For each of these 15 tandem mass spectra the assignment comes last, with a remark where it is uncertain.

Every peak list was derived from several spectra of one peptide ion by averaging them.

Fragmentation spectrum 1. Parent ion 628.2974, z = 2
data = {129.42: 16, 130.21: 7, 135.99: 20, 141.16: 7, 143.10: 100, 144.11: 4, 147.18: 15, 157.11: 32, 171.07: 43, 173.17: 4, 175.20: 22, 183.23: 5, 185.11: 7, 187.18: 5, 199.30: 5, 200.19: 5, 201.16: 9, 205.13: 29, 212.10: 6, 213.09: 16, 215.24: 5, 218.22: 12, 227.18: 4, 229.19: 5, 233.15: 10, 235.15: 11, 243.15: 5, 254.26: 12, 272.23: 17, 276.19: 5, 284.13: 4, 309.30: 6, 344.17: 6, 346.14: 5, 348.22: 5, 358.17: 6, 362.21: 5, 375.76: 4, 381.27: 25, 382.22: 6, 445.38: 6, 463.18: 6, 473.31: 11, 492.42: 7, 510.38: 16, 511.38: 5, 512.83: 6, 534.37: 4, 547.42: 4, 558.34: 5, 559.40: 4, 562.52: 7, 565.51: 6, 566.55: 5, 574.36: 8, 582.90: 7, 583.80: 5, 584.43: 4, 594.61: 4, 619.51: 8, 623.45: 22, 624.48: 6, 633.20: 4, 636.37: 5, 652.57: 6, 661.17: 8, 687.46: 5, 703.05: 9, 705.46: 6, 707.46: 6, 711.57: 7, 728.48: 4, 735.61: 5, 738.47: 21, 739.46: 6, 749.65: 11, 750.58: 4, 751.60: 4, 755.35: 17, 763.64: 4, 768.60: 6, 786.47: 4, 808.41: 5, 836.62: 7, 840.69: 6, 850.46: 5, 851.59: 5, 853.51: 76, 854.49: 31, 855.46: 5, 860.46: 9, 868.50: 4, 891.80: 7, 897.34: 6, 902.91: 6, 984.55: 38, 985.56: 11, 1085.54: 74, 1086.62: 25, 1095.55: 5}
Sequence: AVTMDDLEYAK
Assignment confidence: firm
Lower-ranked matches: nothing close
Assignments: {"a(2)": 143.10, "y(7)": 853.51, "y(9)": 1085.54, "b(2)": 171.07, "y(8)": 984.55, "y(7) M+1": 854.49, "y(3)": 381.27, "y(9) M+1": 1086.62, "y(5)": 623.45, "y(6)": 738.47, "b(3)": 272.23, "y(4)": 510.38, "y(1)": 147.18, "b(3)-18": 254.26, "y(2)": 218.22, "y(8) M+1": 985.56, "y(2)-17": 201.16, "precursor-18^2": 619.51, "y(6) M+1": 739.46, "y(3) M+1": 382.22, "y(5) M+1": 624.48, "y(4) M+1": 511.38, "b(7)-18": 728.48}

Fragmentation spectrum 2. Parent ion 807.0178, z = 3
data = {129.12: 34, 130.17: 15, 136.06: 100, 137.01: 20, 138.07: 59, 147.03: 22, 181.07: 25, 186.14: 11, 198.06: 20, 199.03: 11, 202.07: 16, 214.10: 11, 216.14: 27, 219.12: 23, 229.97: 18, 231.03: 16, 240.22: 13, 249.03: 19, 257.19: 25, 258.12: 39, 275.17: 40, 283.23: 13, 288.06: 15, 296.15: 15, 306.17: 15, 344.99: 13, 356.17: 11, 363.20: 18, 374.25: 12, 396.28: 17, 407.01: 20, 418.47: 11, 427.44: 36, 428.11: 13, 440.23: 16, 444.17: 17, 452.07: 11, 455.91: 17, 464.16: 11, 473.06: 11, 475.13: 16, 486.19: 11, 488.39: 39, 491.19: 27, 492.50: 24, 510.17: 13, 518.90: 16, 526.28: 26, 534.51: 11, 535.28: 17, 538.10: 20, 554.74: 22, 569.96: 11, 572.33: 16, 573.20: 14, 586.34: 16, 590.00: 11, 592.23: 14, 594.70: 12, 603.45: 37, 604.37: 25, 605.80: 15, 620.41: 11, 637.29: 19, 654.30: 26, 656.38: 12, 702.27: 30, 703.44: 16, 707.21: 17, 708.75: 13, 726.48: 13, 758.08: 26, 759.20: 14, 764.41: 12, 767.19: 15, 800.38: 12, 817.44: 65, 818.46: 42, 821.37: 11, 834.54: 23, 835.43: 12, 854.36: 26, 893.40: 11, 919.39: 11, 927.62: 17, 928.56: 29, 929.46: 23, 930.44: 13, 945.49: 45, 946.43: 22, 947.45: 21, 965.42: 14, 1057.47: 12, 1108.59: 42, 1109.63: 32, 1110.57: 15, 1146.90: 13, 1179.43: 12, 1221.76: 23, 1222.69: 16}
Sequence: AM(+15.99)SGQTM(+15.99)DQSQ(+0.98)LYQDVDNVQK
Assignment confidence: tentative
Lower-ranked matches: AM(+15.99)SGQTM(+15.99)DQ(+0.98)SQLYQDVDNVQK (tentative)
These differ only in where the modification sits.
Assignments under the best match: {"imm Y": 136.06, "y(7)": 817.44, "y(2)^2": 138.07, "y(8)": 945.49, "y(7) M+1": 818.46, "y(9)": 1108.59, "y(2)": 275.17, "y(4)": 488.39, "y(5)": 603.45, "y(1)-18": 129.12, "y(9) M+1": 1109.63, "y(6)": 702.27, "b(5)": 491.19, "b(8)": 854.36, "y(2)-18": 257.19, "b(2)": 219.12, "y(8) M+1": 946.43, "y(1)": 147.03, "b(4)": 363.20, "b(10)^2": 535.28, "y(6) M+1": 703.44, "y(5)-17": 586.34, "b(3)": 306.17, "y(16)^2 or b(9)-17": 965.42, "b(6)": 592.23, "y(7)-17": 800.38, "y(18)^2": 1057.47, "y(3)": 374.25, "b(12)^2": 656.38}

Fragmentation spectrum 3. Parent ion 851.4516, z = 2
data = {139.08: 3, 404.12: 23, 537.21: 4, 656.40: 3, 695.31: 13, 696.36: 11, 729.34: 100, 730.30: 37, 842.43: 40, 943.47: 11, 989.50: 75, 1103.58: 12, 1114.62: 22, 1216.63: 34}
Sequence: EGLWNLFIPLDSAAR
Assignment confidence: good
Lower-ranked matches: nothing close
Assignments: {"y(7)": 729.34, "y(9)": 989.50, "y(7) M+1": 730.30, "y(11)": 1216.63, "y(4)": 404.12, "b(6)-18": 695.31}

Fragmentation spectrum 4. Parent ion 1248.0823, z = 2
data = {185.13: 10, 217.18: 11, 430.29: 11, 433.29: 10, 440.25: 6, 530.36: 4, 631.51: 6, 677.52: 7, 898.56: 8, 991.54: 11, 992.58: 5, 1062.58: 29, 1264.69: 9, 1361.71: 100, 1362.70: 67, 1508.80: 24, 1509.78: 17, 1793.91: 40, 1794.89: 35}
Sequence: ALSDAPFPSTFPSDASEVEDSVAR
Assignment confidence: good
Lower-ranked matches: nothing close
Assignments: {"y(13)": 1361.71, "y(13) M+1": 1362.70, "y(17)": 1793.91, "y(17) M+1": 1794.89, "y(10)": 1062.58, "y(14)": 1508.80, "y(14) M+1": 1509.78, "y(9)": 991.54, "a(5)": 430.29, "b(2)": 185.13, "y(12)": 1264.69, "b(5)-18": 440.25, "y(9) M+1": 992.58, "y(5)-17": 530.36}

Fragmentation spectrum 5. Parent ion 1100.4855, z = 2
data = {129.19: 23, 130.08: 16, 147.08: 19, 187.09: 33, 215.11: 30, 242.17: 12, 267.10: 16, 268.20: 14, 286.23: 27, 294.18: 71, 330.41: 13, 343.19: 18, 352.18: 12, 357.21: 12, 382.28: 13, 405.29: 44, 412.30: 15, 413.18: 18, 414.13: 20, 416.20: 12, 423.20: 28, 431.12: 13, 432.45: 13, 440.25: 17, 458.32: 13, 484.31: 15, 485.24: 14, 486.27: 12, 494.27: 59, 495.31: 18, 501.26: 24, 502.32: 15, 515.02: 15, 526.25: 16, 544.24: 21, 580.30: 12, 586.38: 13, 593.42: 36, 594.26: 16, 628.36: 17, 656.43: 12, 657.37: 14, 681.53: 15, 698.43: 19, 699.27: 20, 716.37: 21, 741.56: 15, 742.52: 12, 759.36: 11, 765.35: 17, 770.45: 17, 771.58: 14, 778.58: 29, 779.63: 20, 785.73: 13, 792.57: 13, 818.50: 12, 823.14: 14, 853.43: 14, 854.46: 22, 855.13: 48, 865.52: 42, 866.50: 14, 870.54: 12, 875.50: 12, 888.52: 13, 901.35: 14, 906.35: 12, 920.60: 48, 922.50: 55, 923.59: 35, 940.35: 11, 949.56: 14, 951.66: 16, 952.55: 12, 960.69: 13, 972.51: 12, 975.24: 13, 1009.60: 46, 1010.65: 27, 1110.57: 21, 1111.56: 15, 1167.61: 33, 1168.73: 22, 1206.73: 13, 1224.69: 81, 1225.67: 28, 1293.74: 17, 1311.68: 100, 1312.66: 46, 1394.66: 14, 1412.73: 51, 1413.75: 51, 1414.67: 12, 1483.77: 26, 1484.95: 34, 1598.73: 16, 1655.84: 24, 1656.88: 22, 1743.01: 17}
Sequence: DVAGN(+0.98)SGDATSGGTSGSGQVAEFK
Assignment confidence: fair
Lower-ranked matches: DVAGNSGDATSGGTSGSGQ(+0.98)VAEFK (speculative)
These differ only in where the modification sits.
Assignments under the best match: {"y(14)": 1311.68, "y(13)": 1224.69, "y(2)": 294.18, "y(4)": 494.27, "y(9)": 922.50, "y(15)": 1412.73, "y(15) M+1": 1413.75, "y(20)-18^2": 920.60, "y(14) M+1": 1312.66, "y(10)": 1009.60, "y(3)-18": 405.29, "y(8)": 865.52, "y(5)": 593.42, "y(9) M+1": 923.59, "y(12)": 1167.61, "a(2)": 187.09, "b(2)": 215.11, "y(7)": 778.58, "y(3)": 423.20, "y(13) M+1": 1225.67, "b(3)": 286.23, "y(10) M+1": 1010.65, "y(16)": 1483.77, "y(18)": 1655.84, "y(1)-18": 129.19, "y(12) M+1": 1168.73, "y(18) M+1": 1656.88, "y(11)": 1110.57, "b(8)-18": 699.27, "y(1)": 147.08, "y(4) M+1": 495.31, "b(4)": 343.19, "b(5)-18": 440.25, "b(9)-18": 770.45, "y(17)": 1598.73, "y(5) M+1": 594.26, "y(11) M+1": 1111.56, "a(17) or y(15)-18": 1394.66, "y(8) M+1": 866.50, "b(5)": 458.32, "y(14)^2": 656.43}

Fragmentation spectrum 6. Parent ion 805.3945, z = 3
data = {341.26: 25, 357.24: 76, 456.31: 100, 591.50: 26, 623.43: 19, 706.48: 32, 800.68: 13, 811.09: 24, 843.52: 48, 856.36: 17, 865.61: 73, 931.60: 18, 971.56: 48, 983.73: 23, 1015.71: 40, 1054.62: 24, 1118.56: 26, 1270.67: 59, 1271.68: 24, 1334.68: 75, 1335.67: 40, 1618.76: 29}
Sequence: ADVVAVLQGGAVSEM(+15.99)GAHDELMAK
Assignment confidence: fair
Lower-ranked matches: ADVVAVLQGGAVSEMGAHDELM(+15.99)AK (speculative)
These differ only in where the modification sits.
Assignments under the best match: {"b(5)": 456.31, "y(12)": 1334.68, "y(7)": 843.52, "y(9)": 971.56, "y(12) M+1": 1335.67, "y(20)^2": 1015.71, "y(6)": 706.48, "y(16)": 1618.76, "y(10)": 1118.56, "y(5)": 591.50}

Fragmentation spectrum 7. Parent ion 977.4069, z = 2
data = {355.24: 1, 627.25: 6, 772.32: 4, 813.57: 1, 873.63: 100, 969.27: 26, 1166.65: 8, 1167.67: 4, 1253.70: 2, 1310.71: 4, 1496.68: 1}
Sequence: C(+57.02)C(+57.02)GEHGSPQESTNSYIK
Assignment confidence: tentative
Lower-ranked matches: nothing close
Assignments: {"precursor-17^2": 969.27, "y(10)": 1166.65, "y(12)": 1310.71, "y(10) M+1": 1167.67, "y(11)": 1253.70}

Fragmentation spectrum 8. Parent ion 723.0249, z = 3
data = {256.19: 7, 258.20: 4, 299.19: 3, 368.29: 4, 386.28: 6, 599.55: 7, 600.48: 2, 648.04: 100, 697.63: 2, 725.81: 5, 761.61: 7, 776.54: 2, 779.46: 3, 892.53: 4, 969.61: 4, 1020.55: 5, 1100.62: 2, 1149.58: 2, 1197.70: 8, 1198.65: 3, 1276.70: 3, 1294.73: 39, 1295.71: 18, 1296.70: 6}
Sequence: DGFPASAAGVPPMGHSTALQQK
Assignment confidence: good
Lower-ranked matches: nothing close
Assignments: {"y(12)^2": 648.04, "y(12)": 1294.73, "y(12) M+1": 1295.71, "y(11)": 1197.70, "y(11)^2": 599.55, "y(15)^2": 761.61, "y(3)-17": 386.28, "y(14)^2": 725.81, "y(2)-17": 258.20, "y(9)": 969.61, "b(13)": 1198.65, "y(12)-18": 1276.70, "y(10)": 1100.62, "y(13)^2": 697.63}

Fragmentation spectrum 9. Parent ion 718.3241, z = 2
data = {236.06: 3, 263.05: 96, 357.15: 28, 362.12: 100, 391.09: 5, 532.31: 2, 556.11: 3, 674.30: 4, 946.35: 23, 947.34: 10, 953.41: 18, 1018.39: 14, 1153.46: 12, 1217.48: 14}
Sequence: AFAEASM(+15.99)TTAYEK
Assignment confidence: good
Lower-ranked matches: nothing close
Assignments: {"y(6)^2": 357.15, "y(8)": 946.35, "y(11)": 1217.48, "y(8) M+1": 947.34, "a(4)": 391.09}

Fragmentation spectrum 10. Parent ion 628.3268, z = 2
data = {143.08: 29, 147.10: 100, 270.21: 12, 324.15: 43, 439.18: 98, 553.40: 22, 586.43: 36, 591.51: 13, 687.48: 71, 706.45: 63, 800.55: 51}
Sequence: C(+57.02)AHSLTAVAPTK
Assignment confidence: good
Lower-ranked matches: nothing close
Assignments: {"y(1)": 147.10, "y(7)": 687.48, "y(8)": 800.55, "y(6)": 586.43}

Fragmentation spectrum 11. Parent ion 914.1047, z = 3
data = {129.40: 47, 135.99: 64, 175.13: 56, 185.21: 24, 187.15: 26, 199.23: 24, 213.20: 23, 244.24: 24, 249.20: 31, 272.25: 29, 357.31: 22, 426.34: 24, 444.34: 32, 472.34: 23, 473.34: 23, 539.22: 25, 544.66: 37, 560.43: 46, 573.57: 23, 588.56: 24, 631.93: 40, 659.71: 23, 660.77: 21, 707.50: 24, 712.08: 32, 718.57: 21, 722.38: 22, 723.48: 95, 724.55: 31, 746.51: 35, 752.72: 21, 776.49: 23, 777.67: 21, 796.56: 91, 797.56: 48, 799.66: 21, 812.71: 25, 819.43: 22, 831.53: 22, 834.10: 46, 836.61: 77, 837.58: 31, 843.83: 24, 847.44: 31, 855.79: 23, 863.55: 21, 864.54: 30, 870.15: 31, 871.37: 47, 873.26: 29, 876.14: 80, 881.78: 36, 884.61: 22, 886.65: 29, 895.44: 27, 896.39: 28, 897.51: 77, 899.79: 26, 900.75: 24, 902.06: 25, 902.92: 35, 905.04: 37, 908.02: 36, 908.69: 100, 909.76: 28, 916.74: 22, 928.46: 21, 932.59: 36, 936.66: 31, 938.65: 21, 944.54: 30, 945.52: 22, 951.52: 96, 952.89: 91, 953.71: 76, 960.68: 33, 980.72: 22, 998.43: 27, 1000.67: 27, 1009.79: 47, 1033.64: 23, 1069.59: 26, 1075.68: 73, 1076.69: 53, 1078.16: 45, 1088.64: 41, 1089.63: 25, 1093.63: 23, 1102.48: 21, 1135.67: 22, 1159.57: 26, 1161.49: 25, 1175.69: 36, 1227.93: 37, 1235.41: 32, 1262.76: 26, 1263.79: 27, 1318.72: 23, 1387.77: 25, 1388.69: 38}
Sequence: DRLFTITLDNEC(+57.02)SSHDIYSANLR
Assignment confidence: firm
Lower-ranked matches: nothing close
Assignments: {"y(8)": 951.52, "y(6)": 723.48, "b(16)^2": 952.89, "y(22)^3": 876.14, "y(7)": 836.61, "b(9)": 1075.68, "y(1)": 175.13, "b(9) M+1": 1076.69, "b(17)^2": 1009.79, "y(5)": 560.43, "y(9)": 1088.64, "y(11)^2": 631.93, "y(10)": 1175.69, "b(6)": 746.51, "b(8)": 960.68, "y(21)^2": 1235.41, "y(12)^2": 712.08, "y(7) M+1": 837.58, "b(7)": 847.44, "y(6) M+1": 724.55, "b(2)": 272.25, "b(15)-18^2": 886.65, "b(17)-18^2": 1000.67, "b(15)^2": 895.44, "y(11)": 1262.76, "y(9) M+1": 1089.63, "y(10)^2 or y(15)-18^3": 588.56, "a(2)": 244.24, "b(11)": 1318.72, "y(13)^2": 776.49, "y(4)": 473.34, "a(3)": 357.31, "y(16)-18^2": 938.65}

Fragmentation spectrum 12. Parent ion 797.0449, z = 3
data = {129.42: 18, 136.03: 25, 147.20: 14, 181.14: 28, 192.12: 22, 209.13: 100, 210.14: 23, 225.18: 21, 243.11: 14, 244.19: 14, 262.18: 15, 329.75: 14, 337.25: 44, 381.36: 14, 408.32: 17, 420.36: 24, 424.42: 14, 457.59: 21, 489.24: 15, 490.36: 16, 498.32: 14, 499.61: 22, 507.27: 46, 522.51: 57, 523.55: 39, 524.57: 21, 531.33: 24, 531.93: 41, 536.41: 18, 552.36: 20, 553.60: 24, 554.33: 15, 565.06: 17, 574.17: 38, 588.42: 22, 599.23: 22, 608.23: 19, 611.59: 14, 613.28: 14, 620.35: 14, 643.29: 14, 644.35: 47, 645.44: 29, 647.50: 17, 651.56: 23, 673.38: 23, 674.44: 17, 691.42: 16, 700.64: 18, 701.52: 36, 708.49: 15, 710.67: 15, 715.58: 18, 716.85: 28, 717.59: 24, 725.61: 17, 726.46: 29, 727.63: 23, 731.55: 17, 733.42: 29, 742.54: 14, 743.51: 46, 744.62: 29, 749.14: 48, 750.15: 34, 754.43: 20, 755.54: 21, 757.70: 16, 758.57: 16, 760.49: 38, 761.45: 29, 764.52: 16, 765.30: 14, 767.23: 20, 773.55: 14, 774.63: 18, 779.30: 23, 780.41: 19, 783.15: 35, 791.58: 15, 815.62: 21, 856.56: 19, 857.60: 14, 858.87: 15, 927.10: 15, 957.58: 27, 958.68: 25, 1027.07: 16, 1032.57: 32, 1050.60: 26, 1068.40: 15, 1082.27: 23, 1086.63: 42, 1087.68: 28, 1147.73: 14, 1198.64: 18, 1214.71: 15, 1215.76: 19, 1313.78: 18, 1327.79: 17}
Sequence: AHQAQHSPGM(+15.99)IQ(+0.98)ETIVHSSGEK
Assignment confidence: firm
Lower-ranked matches: nothing close
Assignments: {"b(2)": 209.13, "y(6)": 644.35, "y(5)": 507.27, "y(7)": 743.51, "b(3)": 337.25, "y(10)": 1086.63, "b(7)": 760.49, "y(7)-17": 726.46, "y(7) M+1": 744.62, "a(2)": 181.14, "b(13)^2": 716.85, "y(10) M+1": 1087.68, "y(9)": 957.58, "b(10)^2": 531.33, "y(4)": 420.36, "b(6)": 673.38, "y(14)^2 or b(14)^2": 767.23, "y(8)": 856.56, "b(5)": 536.41, "b(4)": 408.32, "y(19)^2": 1027.07, "y(1)": 147.20}

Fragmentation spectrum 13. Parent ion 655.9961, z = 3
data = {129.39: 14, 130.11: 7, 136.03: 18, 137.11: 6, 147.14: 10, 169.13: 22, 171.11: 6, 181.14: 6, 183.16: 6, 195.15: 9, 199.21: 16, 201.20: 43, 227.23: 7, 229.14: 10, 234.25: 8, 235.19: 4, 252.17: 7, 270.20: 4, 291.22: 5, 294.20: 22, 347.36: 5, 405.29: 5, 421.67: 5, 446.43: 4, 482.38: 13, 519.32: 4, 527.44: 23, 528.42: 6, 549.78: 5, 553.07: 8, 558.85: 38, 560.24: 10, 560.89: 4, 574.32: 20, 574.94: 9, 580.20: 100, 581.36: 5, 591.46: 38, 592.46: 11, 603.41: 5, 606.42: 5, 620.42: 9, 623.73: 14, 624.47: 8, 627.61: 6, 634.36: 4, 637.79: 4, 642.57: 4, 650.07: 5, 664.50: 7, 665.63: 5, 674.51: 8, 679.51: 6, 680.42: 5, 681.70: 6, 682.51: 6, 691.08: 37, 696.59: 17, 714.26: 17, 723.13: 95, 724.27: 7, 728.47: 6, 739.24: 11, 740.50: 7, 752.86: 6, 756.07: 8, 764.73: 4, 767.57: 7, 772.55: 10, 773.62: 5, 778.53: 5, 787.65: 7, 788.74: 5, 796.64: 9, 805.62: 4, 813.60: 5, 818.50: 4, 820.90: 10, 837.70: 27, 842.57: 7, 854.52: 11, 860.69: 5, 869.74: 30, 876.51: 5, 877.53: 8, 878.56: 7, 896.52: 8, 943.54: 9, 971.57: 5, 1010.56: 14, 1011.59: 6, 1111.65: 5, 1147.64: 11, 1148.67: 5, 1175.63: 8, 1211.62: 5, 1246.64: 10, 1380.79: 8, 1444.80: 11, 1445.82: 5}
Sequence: DLPPVPTAGFENHPM(+15.99)LSK
Assignment confidence: firm
Lower-ranked matches: nothing close
Assignments: {"y(16)^3": 580.20, "y(13)^2": 723.13, "a(2)": 201.20, "y(5)": 591.46, "y(16)^2": 869.74, "y(5)-17 or y(16)-18^3": 574.32, "y(11)^2": 623.73, "y(13)^3": 482.38, "y(13)": 1444.80, "y(5) M+1": 592.46, "b(2)": 229.14, "y(11)": 1246.64, "y(1)": 147.14, "y(9)^2": 560.24, "y(15)^2": 820.90, "y(14)^2": 772.55, "y(10)": 1175.63, "y(2)": 234.25, "y(12)^2": 674.51, "y(7)": 842.57, "y(1)-17": 130.11, "y(6)": 728.47, "y(13) M+1": 1445.82, "y(8)": 971.57, "y(3)": 347.36, "b(4)-18": 405.29}

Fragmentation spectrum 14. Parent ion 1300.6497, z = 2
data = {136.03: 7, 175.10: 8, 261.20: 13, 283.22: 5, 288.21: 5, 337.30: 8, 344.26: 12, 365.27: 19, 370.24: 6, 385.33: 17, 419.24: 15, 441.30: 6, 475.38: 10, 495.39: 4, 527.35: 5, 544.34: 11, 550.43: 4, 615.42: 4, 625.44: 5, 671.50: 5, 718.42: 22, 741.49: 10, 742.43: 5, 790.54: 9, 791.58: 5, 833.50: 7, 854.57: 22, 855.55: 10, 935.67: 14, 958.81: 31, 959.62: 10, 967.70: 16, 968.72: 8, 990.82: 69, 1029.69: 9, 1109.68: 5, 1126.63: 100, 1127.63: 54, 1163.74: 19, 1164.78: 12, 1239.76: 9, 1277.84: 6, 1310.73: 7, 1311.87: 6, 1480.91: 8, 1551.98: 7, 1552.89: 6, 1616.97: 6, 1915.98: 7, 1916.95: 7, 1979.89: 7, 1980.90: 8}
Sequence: AFLASMPPAVASM(+15.99)ALPPVDMSDLPR
Assignment confidence: good
Lower-ranked matches: nothing close
Assignments: {"y(10)": 1126.63, "y(19)^2": 990.82, "y(10) M+1": 1127.63, "y(6) or b(7)": 718.42, "y(3) or b(4)-18": 385.33, "b(10)-18": 967.70, "y(9)": 1029.69, "y(11)": 1239.76, "y(1)": 175.10, "b(10)-18 M+1": 968.72, "y(7)": 833.50, "y(12)": 1310.73, "y(12) M+1": 1311.87, "y(10)-17": 1109.68}

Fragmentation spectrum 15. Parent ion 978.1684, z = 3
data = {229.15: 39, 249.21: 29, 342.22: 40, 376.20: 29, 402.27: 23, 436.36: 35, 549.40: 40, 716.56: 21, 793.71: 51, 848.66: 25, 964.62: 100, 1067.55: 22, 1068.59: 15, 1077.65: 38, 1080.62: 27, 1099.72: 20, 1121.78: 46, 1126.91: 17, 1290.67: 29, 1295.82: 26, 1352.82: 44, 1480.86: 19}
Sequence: DLLLM(+15.99)SHLQDGIQLM(+15.99)DISSQILFNR
Assignment confidence: good
Lower-ranked matches: nothing close
Assignments: {"y(8)": 964.62, "y(23)^2 or b(12)": 1352.82, "y(4)": 549.40, "b(3)": 342.22, "b(2)": 229.15, "y(9)": 1077.65, "y(3)": 436.36, "b(9)": 1067.55, "b(13)": 1480.86, "b(9) M+1": 1068.59}

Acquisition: Species: Zea mays. Ion dissociation was performed by HCD. Expect fragment mass errors of up to 0.5 m/z.